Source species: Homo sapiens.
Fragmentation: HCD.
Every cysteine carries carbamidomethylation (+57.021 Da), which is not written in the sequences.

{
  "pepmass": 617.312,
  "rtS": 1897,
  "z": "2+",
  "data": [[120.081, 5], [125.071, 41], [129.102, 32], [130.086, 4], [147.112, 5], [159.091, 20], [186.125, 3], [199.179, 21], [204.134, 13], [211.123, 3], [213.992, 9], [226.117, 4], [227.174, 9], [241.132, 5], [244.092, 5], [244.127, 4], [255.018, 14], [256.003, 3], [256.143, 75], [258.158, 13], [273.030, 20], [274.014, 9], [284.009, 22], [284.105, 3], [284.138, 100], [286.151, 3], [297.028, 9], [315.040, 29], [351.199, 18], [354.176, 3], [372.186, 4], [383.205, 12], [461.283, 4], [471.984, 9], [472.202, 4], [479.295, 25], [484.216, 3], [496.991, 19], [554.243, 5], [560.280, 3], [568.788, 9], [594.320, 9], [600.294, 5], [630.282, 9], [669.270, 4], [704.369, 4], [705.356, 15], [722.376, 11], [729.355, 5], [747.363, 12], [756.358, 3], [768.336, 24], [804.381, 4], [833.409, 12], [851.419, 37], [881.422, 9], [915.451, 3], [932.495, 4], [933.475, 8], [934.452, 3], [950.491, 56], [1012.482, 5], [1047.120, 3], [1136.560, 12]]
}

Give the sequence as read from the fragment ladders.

The precursor appears at m/z 617.312 with charge 2+; its neutral mass is 1232.609 Da.

y series, reading in from the C-terminus, initial value water plus a proton (19.018):
y1 147.112: +128.094 = K
y2 204.134: +57.022 = G
y3 351.199: +147.065 = F
y4 479.295: +128.096 = K
y5 594.320: +115.025 = D
y6 722.376: +128.056 = Q
y7 851.419: +129.043 = E
y8 950.491: +99.072 = V
y9 1136.560: +186.069 = W
Remainder from the last y ion to MH+: 97.06 = P

b ladder (N-terminus first), start = proton (1.007):
b2 284.138: +283.131 = possibly P + W (order not shown)
b3 383.205: +99.067 = V

The matched peptide is PWVEQDKFGK, calculated mass 1232.619 Da.

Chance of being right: 99%
Peaks accounted for: 284.138 is b2 | 256.143 is a2 | 950.491 is y8 | 851.419 is y7 | 129.102 is y1-H2O | 479.295 is y4 | 159.091 is immonium W | 351.199 is y3 | 705.356 is y6-NH3 | 204.134 is y2 | 258.158 is int. WV-CO | 383.205 is b3 | 1136.560 is y9 | 833.409 is y7-H2O | 722.376 is y6 | 594.320 is y5 | 568.788 is y9²⁺ | 933.475 is y8-NH3 | 244.092 is int. QD | 147.112 is y1 | 1012.482 is b8-H2O | 120.081 is immonium F | 472.202 is int. VEQD | 244.127 is int. DK | 372.186 is int. QDK | 130.086 is y1-NH3 | 461.283 is y4-H2O | 704.369 is y6-H2O | 560.280 is y9-NH3²⁺ | 286.151 is int. WV